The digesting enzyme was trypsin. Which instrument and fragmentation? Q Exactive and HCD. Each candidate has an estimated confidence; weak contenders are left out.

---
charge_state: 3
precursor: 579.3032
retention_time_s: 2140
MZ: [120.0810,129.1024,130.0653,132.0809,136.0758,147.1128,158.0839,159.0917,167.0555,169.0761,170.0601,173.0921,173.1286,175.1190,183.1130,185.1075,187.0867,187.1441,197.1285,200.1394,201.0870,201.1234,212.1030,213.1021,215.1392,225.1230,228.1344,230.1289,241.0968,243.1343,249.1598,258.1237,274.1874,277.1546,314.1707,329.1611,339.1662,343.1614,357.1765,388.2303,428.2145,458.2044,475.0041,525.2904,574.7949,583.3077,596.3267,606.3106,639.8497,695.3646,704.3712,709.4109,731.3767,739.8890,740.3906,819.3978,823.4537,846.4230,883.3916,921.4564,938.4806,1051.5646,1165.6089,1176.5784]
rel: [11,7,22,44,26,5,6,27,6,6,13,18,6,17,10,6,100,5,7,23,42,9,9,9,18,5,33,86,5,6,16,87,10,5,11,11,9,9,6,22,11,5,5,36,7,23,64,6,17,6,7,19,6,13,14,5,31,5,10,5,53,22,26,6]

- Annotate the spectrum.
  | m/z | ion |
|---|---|
| 258.1237 | b2 |
| 230.1289 | a2 |
| 596.3267 | y5 |
| 938.4806 | y8 |
| 201.0870 | int. AE |
| 525.2904 | y4 |
| 228.1344 | int. IN |
| 823.4537 | y7 |
| 159.0917 | Imm-W |
| 1165.6089 | y10 |
| 583.3077 | y10^2 |
| 200.1394 | int. IN-28 |
| 1051.5646 | y9 |
| 388.2303 | y3 |
| 709.4109 | y6 |
| 215.1392 | int. EI-28 |
| 173.0921 | int. AE-28 |
| 175.1190 | y1 |
| 639.8497 | y11^2 |
| 740.3906 | y13^2 M+1 |
| 739.8890 | y13^2 |
| 428.2145 | int. AEIN |
| 314.1707 | int. AEI |
| 329.1611 | b3 |
| 274.1874 | y2 |
| 343.1614 | int. NLD |
| 339.1662 | int. EIN-18 |
| 704.3712 | y12^2 |
| 574.7949 | y10-17^2 |
| 243.1343 | int. EI |
| 695.3646 | y12-18^2 |
| 731.3767 | y13-17^2 |
| 357.1765 | int. EIN |
| 458.2044 | b4 |
| 225.1230 | int. EI-18 |
| 921.4564 | y8-17 |

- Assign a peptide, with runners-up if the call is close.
  AWAEINLDNIAHNVR (prob. 98%)

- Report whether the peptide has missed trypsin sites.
  None were missed.